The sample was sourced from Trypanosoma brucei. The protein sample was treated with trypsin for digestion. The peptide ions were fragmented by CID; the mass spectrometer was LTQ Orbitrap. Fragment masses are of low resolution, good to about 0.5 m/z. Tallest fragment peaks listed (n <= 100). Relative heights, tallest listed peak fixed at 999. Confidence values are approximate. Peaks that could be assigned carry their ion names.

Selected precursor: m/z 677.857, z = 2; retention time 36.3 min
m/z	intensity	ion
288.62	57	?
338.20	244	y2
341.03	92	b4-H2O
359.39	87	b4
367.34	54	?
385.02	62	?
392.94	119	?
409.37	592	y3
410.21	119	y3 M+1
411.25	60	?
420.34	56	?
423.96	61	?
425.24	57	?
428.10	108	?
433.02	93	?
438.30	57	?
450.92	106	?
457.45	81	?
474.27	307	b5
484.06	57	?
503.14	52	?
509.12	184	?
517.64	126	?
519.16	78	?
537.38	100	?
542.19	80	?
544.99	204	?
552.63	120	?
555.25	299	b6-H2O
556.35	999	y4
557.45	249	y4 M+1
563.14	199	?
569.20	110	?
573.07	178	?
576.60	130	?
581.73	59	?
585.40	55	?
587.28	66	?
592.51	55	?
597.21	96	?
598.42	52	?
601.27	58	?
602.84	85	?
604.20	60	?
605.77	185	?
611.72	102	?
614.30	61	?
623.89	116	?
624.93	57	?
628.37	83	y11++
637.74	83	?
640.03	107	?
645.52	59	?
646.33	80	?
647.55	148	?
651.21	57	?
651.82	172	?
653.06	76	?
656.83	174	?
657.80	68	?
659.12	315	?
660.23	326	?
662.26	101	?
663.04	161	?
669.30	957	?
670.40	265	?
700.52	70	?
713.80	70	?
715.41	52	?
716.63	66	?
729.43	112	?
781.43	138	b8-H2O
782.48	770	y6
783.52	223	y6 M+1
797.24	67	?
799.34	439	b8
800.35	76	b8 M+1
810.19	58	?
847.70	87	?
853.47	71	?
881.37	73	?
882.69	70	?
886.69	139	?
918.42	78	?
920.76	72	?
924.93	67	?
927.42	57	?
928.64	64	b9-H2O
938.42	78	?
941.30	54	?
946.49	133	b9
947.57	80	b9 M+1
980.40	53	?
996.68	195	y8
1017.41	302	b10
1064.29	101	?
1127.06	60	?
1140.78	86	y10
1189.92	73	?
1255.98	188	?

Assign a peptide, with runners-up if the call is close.
VDGSDVILFAYR
Reliability: 0.99